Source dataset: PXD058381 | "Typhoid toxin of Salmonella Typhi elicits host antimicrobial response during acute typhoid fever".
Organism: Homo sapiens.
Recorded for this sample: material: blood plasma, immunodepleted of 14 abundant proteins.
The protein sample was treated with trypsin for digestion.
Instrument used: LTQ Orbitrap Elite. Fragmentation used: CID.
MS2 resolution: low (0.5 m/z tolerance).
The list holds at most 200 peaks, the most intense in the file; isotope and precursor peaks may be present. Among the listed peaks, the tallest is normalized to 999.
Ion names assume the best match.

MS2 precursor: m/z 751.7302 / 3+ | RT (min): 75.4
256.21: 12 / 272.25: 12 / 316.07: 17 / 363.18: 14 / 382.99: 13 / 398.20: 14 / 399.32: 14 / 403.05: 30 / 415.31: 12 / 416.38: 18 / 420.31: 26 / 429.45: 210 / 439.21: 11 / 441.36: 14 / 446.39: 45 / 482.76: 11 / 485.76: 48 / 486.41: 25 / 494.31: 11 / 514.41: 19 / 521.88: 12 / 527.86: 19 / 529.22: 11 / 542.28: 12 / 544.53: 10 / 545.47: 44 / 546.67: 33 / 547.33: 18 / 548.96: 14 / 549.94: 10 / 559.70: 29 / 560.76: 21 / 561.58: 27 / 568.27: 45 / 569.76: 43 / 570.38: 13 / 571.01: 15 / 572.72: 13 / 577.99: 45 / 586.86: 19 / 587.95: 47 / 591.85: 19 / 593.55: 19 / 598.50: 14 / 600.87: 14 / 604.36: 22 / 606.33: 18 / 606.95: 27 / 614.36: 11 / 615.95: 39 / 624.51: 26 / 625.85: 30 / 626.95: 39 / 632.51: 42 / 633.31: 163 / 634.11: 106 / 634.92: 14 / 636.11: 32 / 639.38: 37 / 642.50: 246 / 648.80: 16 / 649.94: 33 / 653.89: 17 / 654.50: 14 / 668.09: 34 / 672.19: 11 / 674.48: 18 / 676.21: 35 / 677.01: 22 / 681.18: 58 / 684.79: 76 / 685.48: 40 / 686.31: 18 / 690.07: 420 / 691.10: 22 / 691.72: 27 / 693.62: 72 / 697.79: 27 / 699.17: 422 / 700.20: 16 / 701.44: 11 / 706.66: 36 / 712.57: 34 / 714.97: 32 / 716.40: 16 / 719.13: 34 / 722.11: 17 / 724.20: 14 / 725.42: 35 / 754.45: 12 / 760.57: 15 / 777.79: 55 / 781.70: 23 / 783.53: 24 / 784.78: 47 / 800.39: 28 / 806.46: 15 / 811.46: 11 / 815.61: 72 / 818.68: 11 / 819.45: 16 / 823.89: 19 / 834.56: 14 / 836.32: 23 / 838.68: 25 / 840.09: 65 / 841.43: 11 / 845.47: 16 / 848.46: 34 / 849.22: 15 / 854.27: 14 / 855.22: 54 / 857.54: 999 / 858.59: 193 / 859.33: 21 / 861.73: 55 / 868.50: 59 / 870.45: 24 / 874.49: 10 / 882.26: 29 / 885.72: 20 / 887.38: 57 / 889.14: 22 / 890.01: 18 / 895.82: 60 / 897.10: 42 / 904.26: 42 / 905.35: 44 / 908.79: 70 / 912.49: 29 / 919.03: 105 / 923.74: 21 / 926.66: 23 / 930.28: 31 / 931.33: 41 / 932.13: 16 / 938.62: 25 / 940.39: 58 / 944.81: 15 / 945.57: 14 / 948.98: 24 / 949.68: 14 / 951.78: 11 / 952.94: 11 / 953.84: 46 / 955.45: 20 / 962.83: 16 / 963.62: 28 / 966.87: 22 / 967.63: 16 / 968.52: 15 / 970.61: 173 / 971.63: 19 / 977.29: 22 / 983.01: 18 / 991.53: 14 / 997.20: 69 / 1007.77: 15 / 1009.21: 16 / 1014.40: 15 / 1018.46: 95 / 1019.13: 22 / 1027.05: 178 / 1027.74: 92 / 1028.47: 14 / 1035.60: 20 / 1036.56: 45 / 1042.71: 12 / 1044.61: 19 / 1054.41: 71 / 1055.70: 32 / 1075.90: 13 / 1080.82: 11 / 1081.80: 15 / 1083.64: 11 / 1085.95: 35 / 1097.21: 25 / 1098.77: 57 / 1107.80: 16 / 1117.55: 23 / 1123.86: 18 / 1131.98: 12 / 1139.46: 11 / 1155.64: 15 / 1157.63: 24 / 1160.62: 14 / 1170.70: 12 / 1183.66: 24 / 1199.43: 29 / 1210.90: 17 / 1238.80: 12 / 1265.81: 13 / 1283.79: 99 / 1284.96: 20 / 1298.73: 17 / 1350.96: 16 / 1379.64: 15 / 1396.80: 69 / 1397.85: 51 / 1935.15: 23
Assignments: y7 at 857.54, y7(2+) at 429.45, y8 at 970.61, b6 at 693.62, b11 at 1283.79, b12 at 1396.80, b12(2+) at 699.17, y15-18(2+) at 919.03, b11-18(2+) at 633.31, b12-18(2+) at 690.07, y7 isotope at 858.59, y8 isotope at 971.63, b11 isotope at 1284.96, b12 isotope at 1397.85
Proposed peptide: AVDLYMLFNSELALVNRER (confidence 50%); alternatively something unlisted (confidence 50%)